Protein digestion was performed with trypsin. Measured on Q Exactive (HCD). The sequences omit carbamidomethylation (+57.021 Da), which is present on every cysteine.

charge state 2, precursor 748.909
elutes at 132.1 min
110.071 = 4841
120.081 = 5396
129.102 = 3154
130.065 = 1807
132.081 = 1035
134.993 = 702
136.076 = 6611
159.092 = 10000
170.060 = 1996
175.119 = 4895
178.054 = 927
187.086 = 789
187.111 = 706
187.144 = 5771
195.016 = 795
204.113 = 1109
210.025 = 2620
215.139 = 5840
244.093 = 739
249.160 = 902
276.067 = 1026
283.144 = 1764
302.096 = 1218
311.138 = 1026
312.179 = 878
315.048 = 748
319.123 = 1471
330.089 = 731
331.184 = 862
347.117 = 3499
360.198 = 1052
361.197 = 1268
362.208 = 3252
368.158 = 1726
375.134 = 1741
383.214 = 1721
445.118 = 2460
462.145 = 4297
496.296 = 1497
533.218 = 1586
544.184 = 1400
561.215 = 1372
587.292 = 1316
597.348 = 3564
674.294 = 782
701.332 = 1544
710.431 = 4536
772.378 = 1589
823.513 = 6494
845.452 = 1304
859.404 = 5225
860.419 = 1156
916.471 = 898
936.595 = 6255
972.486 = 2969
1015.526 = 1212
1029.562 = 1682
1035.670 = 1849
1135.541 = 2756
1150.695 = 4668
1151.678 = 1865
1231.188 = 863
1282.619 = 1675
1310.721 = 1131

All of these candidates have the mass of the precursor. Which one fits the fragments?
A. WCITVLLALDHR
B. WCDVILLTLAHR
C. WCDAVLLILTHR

B - WCDVILLTLAHR. Matched fragment ions of the b and y series: 5 for A, 15 for B and 7 for C.

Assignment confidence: confident
Fragment assignments: immonium H at 110.071; immonium W at 159.092; y1 at 175.119; int. LT-CO at 187.144; int. LT at 215.139; int. CD at 276.067; y2 at 312.179; a2 at 319.123; b2 at 347.117; int. CDV at 375.134; y3 at 383.214; b3 at 462.145; y4 at 496.296; a4 at 533.218; b4 at 561.215; y5 at 597.348; b5 at 674.294; y6 at 710.431; y7 at 823.513; y8 at 936.595; y9 at 1035.670; y10 at 1150.695; y11 at 1310.721